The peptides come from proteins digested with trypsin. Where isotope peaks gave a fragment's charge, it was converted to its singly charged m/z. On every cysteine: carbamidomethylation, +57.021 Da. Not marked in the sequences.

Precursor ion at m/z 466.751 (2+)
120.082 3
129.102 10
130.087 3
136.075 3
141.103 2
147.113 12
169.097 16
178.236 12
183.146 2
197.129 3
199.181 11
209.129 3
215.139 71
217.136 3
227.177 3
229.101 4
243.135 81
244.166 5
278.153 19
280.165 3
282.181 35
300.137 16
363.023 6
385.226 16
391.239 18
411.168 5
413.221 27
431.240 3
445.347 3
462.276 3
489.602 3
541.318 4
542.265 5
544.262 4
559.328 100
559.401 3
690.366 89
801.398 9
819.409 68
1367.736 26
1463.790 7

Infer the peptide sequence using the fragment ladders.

From precursor m/z 466.751 and charge 2+, the neutral mass comes to 931.487 Da.

y series, C-terminal end first, starting from the mass of water plus a proton (19.018):
y1 147.113: +128.095 = K
y2 278.153: +131.040 = M
y3 391.239: +113.086 = L/I
y4 462.276: +71.037 = A
y5 559.328: +97.052 = P
y6 690.366: +131.038 = M
y7 819.409: +129.043 = E
End of the y ladder to MH+: 113.09 = L/I

We read the b series from the N-terminus, starting from a proton (1.007):
b2 243.135: +242.128 = possibly E + L/I, or K + N (order not shown)
b 542.265: +299.130 = unidentified residues
End of the b ladder to MH+ - H2O: 372.22 = unidentified residues

We match the spectrum to IEMPALMK, calculated mass 931.487 Da. Telling L from I takes more than these masses.

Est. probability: 99%
Assigned peaks: 129.10 y1-H2O+ | 130.09 y1-NH3+ | 141.10 internal PA-CO | 147.11 y1+ | 169.10 internal PA | 215.14 a2+ | 229.10 internal MP | 243.14 b2+ | 278.15 y2+ | 280.17 y5++ | 282.18 internal PAL | 300.14 internal MPA | 391.24 y3+ | 413.22 internal MPAL | 462.28 y4+ | 542.27 b5+ | 559.33 y5+ | 690.37 y6+ | 801.40 y7-H2O+ | 819.41 y7+